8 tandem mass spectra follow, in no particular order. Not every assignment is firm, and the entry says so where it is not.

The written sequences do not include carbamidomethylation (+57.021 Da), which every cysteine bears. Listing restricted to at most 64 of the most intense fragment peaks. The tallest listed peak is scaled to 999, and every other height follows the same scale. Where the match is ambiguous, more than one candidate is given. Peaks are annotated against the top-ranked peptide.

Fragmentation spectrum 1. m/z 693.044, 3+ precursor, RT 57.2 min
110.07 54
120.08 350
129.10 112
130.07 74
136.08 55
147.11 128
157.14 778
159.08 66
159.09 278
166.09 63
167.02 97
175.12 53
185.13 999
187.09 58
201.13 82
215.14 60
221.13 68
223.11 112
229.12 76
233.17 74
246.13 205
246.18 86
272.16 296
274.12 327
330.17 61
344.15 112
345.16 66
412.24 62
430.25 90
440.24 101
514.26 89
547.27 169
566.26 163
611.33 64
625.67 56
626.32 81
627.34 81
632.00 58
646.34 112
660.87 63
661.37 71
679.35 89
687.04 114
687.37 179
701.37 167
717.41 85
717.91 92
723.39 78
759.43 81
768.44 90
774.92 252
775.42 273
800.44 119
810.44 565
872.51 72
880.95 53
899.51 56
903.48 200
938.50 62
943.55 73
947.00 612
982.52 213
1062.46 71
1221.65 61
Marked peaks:
* 1221.65 = y13
* 611.33 = y13++
* 660.87 = y14++
* 717.41 = y15++
* 774.92 = y16++
* 810.44 = y17++
* 903.48 = y18++
* 947.00 = y19++
* 982.52 = y20++
* 185.13 = b2
* 272.16 = b3
* 938.50 = y19-NH3++
* 440.24 = b4-H2O
* 157.14 = a2
* 687.04 = precursor-H2O+++
* 687.37 = precursor-NH3+++
* 201.13 = int. DL-CO
* 229.12 = int. DL
* 345.16 = int. ASW
* 110.07 = imm H
* 159.09 = imm W
* 661.37 = y14++ M+1
* 717.91 = y15++ M+1
* 775.42 = y16++ M+1
Interpretation: IASWADLVN[Deamidated]AHVVPGSGVVKG [90%]

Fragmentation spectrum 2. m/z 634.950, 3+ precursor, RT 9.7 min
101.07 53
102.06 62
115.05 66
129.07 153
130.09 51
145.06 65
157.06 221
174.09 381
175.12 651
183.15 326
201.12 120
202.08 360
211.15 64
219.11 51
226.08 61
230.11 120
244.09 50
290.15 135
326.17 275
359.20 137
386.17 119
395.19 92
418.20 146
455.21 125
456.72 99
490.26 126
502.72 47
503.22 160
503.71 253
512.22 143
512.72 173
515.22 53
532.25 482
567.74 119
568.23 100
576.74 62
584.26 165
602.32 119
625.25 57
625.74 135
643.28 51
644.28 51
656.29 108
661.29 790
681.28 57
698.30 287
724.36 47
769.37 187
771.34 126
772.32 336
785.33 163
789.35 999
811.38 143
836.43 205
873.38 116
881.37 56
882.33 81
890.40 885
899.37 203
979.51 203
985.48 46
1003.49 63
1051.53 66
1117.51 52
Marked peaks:
* 175.12 = y1
* 290.15 = y2
* 418.20 = y3
* 532.25 = y4
* 661.29 = y5
* 789.35 = y6
* 890.40 = y7
* 1003.49 = y8
* 202.08 = b2
* 656.29 = b6
* 785.33 = b7
* 899.37 = b8
* 515.22 = y4-NH3
* 643.28 = y5-H2O
* 771.34 = y6-H2O
* 772.32 = y6-NH3
* 386.17 = y6-H2O++
* 873.38 = y7-NH3
* 985.48 = y8-H2O
* 881.37 = b8-H2O
* 174.09 = a2
* 183.15 = int. PL-CO
* 211.15 = int. PL
* 226.08 = int. EN-H2O
* 230.11 = int. TQ
* 244.09 = int. EN
* 326.17 = int. PLD
* 455.21 = int. PLDE
* 584.26 = int. PLDEE
* 698.30 = int. PLDEEN
* 101.07 = imm Q
* 102.06 = imm E
Interpretation: NSPLDEENLTQENQDR at M+1 [50%]; or NSPLDEEN[Deamidated]LTQENQDR [40%]

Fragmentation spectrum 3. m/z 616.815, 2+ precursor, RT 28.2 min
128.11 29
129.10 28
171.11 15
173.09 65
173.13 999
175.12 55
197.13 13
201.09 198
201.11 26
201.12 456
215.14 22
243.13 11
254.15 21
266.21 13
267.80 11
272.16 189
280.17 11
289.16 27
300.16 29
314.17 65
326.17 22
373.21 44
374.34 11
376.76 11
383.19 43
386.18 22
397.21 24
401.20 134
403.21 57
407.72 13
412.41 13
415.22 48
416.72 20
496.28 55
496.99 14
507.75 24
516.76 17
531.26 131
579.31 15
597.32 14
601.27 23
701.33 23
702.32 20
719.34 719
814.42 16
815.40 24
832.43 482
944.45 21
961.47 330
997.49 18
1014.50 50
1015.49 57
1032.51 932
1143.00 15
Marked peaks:
* 175.12 = y1
* 289.16 = y2
* 403.21 = y3
* 531.26 = y4
* 719.34 = y6
* 832.43 = y7
* 416.72 = y7++
* 961.47 = y8
* 1032.51 = y9
* 516.76 = y9++
* 201.12 = b2
* 272.16 = b3
* 401.20 = b4
* 386.18 = y3-NH3
* 601.27 = y5-NH3
* 701.33 = y6-H2O
* 702.32 = y6-NH3
* 814.42 = y7-H2O
* 815.40 = y7-NH3
* 407.72 = y7-H2O++
* 1014.50 = y9-H2O
* 507.75 = y9-H2O++
* 254.15 = b3-H2O
* 383.19 = b4-H2O
* 496.28 = b5-H2O
* 597.32 = b6-H2O
* 173.13 = a2
* 373.21 = a4
* 171.11 = int. VA
* 173.09 = int. AE-CO
* 197.13 = int. LT-H2O
* 201.09 = int. AE
* 215.14 = int. LT
* 243.13 = int. EL
* 300.16 = int. VAE
* 314.17 = int. AEL
* 415.22 = int. AELT
Interpretation: TVAELTSQNNR [99%]

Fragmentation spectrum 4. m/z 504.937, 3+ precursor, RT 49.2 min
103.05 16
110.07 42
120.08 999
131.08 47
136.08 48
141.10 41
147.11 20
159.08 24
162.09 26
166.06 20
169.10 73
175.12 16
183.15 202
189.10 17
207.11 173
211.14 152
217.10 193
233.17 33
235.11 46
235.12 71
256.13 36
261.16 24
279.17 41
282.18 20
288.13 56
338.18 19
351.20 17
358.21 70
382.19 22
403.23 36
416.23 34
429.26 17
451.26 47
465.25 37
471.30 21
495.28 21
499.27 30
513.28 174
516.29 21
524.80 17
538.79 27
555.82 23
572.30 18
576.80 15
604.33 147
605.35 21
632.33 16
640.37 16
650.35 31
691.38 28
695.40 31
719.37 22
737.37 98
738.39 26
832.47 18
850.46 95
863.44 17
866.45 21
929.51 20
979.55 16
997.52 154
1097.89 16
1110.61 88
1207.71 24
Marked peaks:
* 279.17 = y2
* 416.23 = y3
* 513.28 = y4
* 650.35 = y5
* 737.37 = y6
* 850.46 = y7
* 997.52 = y8
* 499.27 = y8++
* 1110.61 = y9
* 555.82 = y9++
* 604.33 = y10++
* 403.23 = y10+++
* 235.11 = b2
* 516.29 = b5
* 261.16 = y2-H2O
* 719.37 = y6-H2O
* 217.10 = b2-H2O
* 288.13 = b3-H2O
* 207.11 = a2
* 131.08 = int. SA-CO
* 141.10 = int. AP-CO
* 159.08 = int. SA
* 169.10 = int. AP
* 183.15 = int. PL-CO
* 211.14 = int. PL
* 235.12 = int. HP
* 256.13 = int. SAP
* 282.18 = int. APL
* 338.18 = int. LSH
* 358.21 = int. PLF
* 382.19 = int. PHF
* 471.30 = int. PLFL
* 110.07 = imm H
* 120.08 = imm F
Interpretation: FSAPLFLSHPHFL [99%]

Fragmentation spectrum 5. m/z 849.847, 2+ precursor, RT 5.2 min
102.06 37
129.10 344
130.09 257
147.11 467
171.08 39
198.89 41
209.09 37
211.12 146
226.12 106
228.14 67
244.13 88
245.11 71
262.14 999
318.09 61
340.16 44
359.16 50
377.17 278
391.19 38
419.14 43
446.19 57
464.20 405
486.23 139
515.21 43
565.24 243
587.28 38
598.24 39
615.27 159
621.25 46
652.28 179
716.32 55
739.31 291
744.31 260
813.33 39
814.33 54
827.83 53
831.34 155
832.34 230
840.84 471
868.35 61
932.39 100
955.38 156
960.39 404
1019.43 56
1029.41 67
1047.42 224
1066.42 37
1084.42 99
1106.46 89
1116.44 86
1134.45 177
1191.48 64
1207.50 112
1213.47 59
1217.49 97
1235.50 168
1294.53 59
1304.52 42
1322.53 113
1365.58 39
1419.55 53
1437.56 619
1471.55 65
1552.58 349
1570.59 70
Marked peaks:
* 147.11 = y1
* 262.14 = y2
* 377.17 = y3
* 464.20 = y4
* 565.24 = y5
* 652.28 = y6
* 739.31 = y7
* 868.35 = y8
* 955.38 = y9
* 1084.42 = y10
* 1213.47 = y11
* 1471.55 = y13
* 814.33 = y14++
* 228.14 = b2
* 486.23 = b4
* 615.27 = b5
* 744.31 = b6
* 831.34 = b7
* 960.39 = b8
* 1047.42 = b9
* 1134.45 = b10
* 1235.50 = b11
* 1322.53 = b12
* 1437.56 = b13
* 1552.58 = b14
* 129.10 = y1-H2O
* 130.09 = y1-NH3
* 244.13 = y2-H2O
* 245.11 = y2-NH3
* 359.16 = y3-H2O
* 446.19 = y4-H2O
* 1066.42 = y10-H2O
* 211.12 = b2-NH3
* 340.16 = b3-NH3
* 598.24 = b5-NH3
* 813.33 = b7-H2O
* 1029.41 = b9-H2O
* 515.21 = b9-H2O++
* 1116.44 = b10-H2O
* 1217.49 = b11-H2O
* 1304.52 = b12-H2O
* 1419.55 = b13-H2O
* 587.28 = a5
* 716.32 = a6
* 932.39 = a8
* 1019.43 = a9
* 1106.46 = a10
* 1207.50 = a11
* 1294.53 = a12
* 840.84 = precursor-H2O++
* 318.09 = int. SDD
* 419.14 = int. TSDD
* 102.06 = imm E
Interpretation: AREEEESESSTSDDK [99%]

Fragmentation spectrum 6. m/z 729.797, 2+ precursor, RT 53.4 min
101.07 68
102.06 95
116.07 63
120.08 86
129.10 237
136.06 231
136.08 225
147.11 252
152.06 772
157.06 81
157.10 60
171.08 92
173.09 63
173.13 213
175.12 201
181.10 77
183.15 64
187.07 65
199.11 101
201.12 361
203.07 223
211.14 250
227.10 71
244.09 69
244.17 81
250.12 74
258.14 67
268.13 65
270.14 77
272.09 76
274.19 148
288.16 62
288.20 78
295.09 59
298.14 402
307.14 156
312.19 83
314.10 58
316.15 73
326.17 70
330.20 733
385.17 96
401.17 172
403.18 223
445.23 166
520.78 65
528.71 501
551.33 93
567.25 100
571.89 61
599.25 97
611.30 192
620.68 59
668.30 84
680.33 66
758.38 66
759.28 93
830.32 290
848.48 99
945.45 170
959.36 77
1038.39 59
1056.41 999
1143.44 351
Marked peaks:
* 147.11 = y1
* 307.14 = y2
* 599.25 = y4
* 759.28 = y5
* 830.32 = y6
* 959.36 = y7
* 1056.41 = y8
* 528.71 = y8++
* 1143.44 = y9
* 203.07 = b2
* 316.15 = b3
* 403.18 = b4
* 129.10 = y1-H2O
* 1038.39 = y8-H2O
* 298.14 = b3-H2O
* 385.17 = b4-H2O
* 288.16 = a3
* 102.06 = imm E
* 136.08 = imm Y
Interpretation: N[Deamidated]SLSPEACYECK [99%]

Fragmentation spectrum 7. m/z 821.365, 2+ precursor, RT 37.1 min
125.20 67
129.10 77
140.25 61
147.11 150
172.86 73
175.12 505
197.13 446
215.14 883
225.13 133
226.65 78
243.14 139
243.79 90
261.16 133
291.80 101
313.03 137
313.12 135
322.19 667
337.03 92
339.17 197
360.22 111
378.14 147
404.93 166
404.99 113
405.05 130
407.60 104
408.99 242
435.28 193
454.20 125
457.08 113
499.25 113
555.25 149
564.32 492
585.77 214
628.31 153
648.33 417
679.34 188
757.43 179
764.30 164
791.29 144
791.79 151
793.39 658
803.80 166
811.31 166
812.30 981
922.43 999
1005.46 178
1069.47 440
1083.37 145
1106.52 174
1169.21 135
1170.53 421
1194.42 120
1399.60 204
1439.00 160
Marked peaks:
* 175.12 = y1
* 322.19 = y2
* 435.28 = y3
* 564.32 = y4
* 679.34 = y5
* 793.39 = y6
* 922.43 = y7
* 1069.47 = y8
* 1170.53 = y9
* 585.77 = y9++
* 1399.60 = y11
* 243.14 = b2
* 1106.52 = y9-CH4SO
* 225.13 = b2-H2O
* 339.17 = b3-H2O
* 454.20 = b4-H2O
* 555.25 = b5-H2O
* 215.14 = a2
* 378.14 = int. TM[Oxidation]E
Interpretation: EINDTM[Oxidation]ENDELFR [99%]

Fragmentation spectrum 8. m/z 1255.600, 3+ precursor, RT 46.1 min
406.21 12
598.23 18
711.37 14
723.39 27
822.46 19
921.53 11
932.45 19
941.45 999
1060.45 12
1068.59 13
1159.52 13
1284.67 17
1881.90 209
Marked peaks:
* 406.21 = y4
* 723.39 = y7
* 822.46 = y8
* 921.53 = y9
* 1068.59 = y10
* 1284.67 = y12
* 711.37 = y13++
* 1881.90 = y17
* 941.45 = y17++
* 932.45 = y17-H2O++
Interpretation: [Acetyl]-M[Oxidation]SSTGSLATGDYTRAAVRMAEEHSEFVVGFISGSR [35%]; or [Acetyl]-MSSTGSLATGDYTRAAVRM[Oxidation]AEEHSEFVVGFISGSR [20%]

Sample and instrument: Biological source: Homo sapiens. Frag. method: HCD.